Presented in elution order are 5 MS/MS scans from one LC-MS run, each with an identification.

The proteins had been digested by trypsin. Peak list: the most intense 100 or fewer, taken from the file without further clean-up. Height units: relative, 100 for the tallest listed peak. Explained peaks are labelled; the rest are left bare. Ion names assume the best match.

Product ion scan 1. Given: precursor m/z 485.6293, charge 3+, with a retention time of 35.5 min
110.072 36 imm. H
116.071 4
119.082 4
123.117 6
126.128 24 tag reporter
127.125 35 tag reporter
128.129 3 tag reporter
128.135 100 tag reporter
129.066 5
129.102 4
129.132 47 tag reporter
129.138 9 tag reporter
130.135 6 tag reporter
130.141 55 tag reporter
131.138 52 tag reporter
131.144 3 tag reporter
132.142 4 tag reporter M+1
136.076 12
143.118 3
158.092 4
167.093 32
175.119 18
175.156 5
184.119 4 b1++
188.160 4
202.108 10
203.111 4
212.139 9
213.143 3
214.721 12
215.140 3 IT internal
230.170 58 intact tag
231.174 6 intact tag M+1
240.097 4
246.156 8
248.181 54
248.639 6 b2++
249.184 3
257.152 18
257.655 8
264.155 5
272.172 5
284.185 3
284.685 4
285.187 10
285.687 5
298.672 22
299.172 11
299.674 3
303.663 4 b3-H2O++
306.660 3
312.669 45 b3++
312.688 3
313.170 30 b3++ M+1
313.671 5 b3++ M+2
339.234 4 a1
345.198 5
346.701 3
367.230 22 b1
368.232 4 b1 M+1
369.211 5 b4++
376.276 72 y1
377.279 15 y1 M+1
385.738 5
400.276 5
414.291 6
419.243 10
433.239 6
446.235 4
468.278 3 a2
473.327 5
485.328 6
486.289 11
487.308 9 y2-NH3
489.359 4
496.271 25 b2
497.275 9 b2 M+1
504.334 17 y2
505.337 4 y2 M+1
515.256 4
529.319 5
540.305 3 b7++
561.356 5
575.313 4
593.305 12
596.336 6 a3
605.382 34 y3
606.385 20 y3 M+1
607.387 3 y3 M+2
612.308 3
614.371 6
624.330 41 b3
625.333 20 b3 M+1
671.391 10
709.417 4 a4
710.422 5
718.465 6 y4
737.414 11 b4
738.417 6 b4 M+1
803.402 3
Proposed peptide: (tmt)-HEQLITQK(tmt)
Confidence in the match: confident, 99%
Also possible: none found
Error: +0.1 ppm; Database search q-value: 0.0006; Precursor neutral mass: 1453.866 Da

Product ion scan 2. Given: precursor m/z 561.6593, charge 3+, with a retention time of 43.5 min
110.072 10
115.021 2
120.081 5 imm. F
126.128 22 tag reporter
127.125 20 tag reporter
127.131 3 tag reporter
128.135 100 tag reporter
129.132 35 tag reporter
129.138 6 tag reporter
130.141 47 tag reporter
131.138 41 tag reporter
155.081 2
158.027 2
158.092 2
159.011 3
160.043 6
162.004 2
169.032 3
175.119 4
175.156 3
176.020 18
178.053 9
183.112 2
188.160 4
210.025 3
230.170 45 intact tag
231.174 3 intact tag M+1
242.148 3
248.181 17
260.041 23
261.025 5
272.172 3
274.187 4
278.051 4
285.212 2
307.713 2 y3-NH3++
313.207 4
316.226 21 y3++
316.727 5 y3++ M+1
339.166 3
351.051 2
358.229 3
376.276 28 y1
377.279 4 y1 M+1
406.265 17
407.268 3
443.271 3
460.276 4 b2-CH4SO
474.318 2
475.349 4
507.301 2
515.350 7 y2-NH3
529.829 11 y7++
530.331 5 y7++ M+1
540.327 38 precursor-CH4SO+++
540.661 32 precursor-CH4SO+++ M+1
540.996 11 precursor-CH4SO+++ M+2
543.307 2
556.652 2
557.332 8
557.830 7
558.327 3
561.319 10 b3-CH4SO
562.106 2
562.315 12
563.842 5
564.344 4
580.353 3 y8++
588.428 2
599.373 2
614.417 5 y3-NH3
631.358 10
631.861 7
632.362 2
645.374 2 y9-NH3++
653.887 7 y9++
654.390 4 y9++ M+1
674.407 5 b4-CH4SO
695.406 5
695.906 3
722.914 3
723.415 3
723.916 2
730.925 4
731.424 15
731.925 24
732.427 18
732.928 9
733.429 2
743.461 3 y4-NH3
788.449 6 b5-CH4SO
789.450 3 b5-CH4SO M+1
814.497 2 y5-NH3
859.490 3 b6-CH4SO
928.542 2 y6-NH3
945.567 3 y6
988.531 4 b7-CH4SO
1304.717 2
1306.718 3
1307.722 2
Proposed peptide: (tmt)-M(ox)FTINAEVRK(tmt)
Confidence in the match: confident, 99%
Also possible: none found
Error: -1.8 ppm; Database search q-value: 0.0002; Precursor neutral mass: 1681.956 Da

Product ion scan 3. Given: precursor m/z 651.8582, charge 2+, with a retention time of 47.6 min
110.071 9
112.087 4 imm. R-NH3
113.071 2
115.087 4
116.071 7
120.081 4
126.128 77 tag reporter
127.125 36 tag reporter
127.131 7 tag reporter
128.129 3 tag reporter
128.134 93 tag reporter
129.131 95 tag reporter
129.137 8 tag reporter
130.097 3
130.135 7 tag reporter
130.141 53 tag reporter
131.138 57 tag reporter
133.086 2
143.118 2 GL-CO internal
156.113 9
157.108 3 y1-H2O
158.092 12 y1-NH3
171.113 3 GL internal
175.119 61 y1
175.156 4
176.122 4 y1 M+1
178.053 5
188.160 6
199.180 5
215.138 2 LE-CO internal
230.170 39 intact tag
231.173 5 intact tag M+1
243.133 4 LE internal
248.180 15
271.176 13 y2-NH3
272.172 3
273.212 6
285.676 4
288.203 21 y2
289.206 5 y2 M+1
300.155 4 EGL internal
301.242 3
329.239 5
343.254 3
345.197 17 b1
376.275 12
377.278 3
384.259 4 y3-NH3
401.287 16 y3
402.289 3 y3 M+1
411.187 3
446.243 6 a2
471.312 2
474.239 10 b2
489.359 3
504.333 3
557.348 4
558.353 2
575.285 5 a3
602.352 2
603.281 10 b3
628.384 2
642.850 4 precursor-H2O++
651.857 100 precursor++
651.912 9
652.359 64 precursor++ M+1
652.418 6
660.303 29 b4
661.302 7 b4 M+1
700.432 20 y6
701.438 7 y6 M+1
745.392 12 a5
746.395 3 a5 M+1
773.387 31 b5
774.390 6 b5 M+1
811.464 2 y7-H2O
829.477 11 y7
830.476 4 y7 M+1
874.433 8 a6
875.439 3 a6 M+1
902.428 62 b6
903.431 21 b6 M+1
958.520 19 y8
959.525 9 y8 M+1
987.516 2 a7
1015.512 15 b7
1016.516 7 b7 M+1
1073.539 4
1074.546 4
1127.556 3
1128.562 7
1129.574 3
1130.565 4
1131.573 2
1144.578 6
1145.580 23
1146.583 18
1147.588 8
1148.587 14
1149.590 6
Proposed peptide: (tmt)-DEEGLEIIR
Confidence in the match: confident, 99%
Also possible: none found
Error: -0.9 ppm; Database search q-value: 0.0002; Precursor neutral mass: 1301.702 Da

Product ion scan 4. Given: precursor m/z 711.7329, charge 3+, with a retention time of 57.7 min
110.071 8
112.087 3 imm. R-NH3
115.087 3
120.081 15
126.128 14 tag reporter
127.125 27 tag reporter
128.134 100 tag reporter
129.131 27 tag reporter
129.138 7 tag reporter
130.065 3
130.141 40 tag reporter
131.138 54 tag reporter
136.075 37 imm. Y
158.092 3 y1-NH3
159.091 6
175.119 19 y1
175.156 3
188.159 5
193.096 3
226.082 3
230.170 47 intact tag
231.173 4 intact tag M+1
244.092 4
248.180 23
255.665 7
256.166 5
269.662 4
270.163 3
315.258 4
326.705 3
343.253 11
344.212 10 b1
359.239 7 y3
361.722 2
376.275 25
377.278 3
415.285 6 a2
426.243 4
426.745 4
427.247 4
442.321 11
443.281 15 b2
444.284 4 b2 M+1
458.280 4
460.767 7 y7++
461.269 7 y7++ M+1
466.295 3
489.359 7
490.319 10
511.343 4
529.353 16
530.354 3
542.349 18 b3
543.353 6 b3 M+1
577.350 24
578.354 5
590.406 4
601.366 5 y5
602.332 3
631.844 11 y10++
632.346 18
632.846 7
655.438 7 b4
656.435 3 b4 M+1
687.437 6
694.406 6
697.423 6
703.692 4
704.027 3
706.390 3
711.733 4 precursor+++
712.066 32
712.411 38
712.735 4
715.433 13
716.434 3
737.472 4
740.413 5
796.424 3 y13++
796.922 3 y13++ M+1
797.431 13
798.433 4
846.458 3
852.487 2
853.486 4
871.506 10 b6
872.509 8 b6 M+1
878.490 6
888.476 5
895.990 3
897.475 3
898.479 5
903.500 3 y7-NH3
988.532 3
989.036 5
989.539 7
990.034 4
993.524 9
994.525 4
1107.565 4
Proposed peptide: (tmt)-NVVITDVNEYRLELAR
Confidence in the match: confident, 99%
Also possible: none found
Error: -1.1 ppm; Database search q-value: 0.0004; Precursor neutral mass: 2132.177 Da

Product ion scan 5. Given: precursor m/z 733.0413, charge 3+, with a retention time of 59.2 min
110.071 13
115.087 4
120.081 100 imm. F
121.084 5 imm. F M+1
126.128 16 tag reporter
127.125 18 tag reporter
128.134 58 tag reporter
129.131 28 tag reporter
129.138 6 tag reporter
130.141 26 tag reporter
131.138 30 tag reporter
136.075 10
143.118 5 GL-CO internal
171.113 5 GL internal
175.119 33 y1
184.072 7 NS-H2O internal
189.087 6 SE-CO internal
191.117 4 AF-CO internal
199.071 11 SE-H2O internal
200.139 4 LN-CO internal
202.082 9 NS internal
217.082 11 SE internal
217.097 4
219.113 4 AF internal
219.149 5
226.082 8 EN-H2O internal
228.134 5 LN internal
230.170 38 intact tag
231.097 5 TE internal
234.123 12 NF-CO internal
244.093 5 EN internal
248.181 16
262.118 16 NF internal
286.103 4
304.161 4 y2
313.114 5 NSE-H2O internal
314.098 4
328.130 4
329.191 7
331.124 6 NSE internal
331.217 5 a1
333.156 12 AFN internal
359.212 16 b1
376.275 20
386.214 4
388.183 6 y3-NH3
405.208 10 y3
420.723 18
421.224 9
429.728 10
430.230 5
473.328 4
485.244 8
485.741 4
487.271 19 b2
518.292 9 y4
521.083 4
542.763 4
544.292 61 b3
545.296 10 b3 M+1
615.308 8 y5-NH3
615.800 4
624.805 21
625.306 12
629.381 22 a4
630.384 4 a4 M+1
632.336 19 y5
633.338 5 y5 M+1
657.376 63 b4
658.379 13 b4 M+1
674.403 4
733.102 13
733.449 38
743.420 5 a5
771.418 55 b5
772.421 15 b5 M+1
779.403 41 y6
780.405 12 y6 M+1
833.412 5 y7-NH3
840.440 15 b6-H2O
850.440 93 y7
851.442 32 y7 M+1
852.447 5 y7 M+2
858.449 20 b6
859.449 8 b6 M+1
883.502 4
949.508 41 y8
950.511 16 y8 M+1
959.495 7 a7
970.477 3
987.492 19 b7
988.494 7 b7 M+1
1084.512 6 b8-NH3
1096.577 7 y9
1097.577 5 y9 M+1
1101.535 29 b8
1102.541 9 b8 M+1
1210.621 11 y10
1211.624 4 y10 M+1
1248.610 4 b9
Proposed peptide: (tmt)-EQGLNSENFVAFNLTER
Confidence in the match: confident, 99%
Also possible: none found
Error: +0.3 ppm; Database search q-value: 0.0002; Precursor neutral mass: 2196.102 Da